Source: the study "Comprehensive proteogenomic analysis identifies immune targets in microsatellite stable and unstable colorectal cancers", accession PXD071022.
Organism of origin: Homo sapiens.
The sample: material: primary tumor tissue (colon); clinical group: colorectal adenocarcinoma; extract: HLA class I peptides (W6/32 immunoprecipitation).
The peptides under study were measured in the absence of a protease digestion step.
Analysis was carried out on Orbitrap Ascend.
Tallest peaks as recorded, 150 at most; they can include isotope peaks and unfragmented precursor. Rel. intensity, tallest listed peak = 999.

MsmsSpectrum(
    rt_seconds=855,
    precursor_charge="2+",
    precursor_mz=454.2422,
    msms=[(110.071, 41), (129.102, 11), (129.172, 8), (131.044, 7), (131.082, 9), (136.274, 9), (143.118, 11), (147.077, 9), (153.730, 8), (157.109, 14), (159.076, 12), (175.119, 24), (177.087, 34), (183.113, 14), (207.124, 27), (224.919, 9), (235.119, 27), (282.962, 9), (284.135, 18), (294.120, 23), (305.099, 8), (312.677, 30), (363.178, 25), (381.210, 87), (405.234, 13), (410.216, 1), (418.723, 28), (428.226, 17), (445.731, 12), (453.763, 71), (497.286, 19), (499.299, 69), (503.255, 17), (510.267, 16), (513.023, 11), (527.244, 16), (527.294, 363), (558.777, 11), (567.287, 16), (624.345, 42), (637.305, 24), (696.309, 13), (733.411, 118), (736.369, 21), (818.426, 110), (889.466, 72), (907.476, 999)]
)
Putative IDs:
#1 RPSSVPHGA	0.99
Mods: none; Monoisotopic mass: 906.4672 Da; Mass error: +3.0 ppm; Explained intensity: 73%; Backbone bonds with an ion: 6 of 8; Organism: Homo sapiens; Neutral mass: 906.470 Da; Residues whose order the peaks leave open: R1-S3
Annotated peaks: imm H (110.071), y2 (147.077), y3 (284.135), b6^2 (312.677), y4-H2O (363.178), b7^2 (381.210), b4-H2O (410.216), b4 (428.226), parent-NH3^2 (445.731), a5 (499.299), b5-NH3 (510.267), b5 (527.294), y6 (567.287), b6 (624.345), b8 (818.426), parent (907.476)